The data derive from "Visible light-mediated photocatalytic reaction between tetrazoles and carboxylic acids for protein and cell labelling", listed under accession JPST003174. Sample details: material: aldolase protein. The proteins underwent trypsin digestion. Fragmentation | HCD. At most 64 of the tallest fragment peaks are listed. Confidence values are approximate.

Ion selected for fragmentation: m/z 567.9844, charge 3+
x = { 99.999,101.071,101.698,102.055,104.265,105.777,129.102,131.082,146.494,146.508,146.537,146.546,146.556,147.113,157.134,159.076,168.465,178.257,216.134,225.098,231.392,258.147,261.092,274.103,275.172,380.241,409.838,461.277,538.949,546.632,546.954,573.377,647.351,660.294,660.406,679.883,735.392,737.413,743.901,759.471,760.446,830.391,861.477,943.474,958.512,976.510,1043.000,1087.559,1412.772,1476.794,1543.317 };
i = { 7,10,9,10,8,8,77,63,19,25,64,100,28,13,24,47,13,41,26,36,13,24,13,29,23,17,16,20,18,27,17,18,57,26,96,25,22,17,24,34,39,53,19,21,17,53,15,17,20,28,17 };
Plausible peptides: {"SKQLEDELVSLQK[+57.0215]K": "fair, 70%", "something unlisted": "speculative, 30%"}
Peak labels: [(101.071, "imm Q"), (102.055, "imm E"), (129.102, "y1-18"), (147.113, "y1"), (216.134, "b2"), (380.241, "y6^2"), (573.377, "y4"), (660.406, "y5"), (679.883, "y11^2"), (735.392, "y12-17^2"), (759.471, "y6"), (830.391, "b7"), (943.474, "b8")]